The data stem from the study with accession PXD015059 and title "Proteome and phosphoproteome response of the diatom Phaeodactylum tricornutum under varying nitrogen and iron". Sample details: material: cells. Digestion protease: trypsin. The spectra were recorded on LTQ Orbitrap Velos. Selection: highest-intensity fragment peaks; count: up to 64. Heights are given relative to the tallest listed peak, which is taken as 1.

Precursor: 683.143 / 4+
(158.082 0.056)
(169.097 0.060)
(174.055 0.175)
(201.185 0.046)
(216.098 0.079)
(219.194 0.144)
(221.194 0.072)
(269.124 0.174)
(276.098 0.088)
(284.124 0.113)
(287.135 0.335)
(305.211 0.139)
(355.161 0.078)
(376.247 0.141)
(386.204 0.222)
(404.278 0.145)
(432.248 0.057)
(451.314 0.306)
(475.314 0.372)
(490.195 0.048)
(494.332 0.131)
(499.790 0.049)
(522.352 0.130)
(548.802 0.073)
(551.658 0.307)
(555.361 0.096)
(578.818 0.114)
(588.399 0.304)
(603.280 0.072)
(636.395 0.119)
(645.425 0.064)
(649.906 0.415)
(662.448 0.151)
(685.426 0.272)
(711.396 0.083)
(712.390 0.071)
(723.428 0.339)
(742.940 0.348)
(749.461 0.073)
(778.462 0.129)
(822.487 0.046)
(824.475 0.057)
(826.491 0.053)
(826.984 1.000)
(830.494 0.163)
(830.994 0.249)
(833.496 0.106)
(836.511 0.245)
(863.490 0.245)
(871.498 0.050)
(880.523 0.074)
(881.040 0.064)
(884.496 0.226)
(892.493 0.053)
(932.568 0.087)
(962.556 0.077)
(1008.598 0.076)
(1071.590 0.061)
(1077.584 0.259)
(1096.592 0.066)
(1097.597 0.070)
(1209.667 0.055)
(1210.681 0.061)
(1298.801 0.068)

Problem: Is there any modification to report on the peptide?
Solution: Yes, it bears an iTRAQ 8-plex tag on the N-terminus, dioxidation on W5 and an iTRAQ 8-plex tag on K15.

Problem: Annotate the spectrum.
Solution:
555.361,y5
494.332,y6 2+ +K(+304.21)
1298.801,y9 +PVD
649.906,y9 2+
685.426,y10 2+ +A
742.940,y11 2+ +D
778.462,y12 2+ +A
826.984,y13 2+ +P
551.658,y13 3+
884.496,y14 2+ +D
1071.590,y17 2+ +GW(+31.99)V
376.247,b1 +(+304.21)-A
475.314,b2 +V
588.399,b3 +I
645.425,b4 +G
863.490,b5 +W(+31.99)
962.556,b6 +V
1077.584,b7 +D
169.097,internal PA
276.098,internal GW(+31.99)
284.124,internal DPA
355.161,internal PADA
490.195,internal GW(+31.99)VD
305.211,cleaved tag

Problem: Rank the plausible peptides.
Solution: (+304.21)-AVIGW(+31.99)VDPADAPVDK(+304.21)PGLLR - 90%

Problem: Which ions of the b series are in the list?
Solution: b1, b2, b3, b4, b5, b6 and b7.

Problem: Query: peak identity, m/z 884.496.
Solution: The ion y14 2+ accounts for m/z 884.496: the last 14 residues (DPADAPVDKPGLLR), charge 2+.

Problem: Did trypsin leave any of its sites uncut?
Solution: No missed sites.

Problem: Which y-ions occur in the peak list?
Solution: y5, y6, y9, y10, y11, y12, y13, y14 and y17.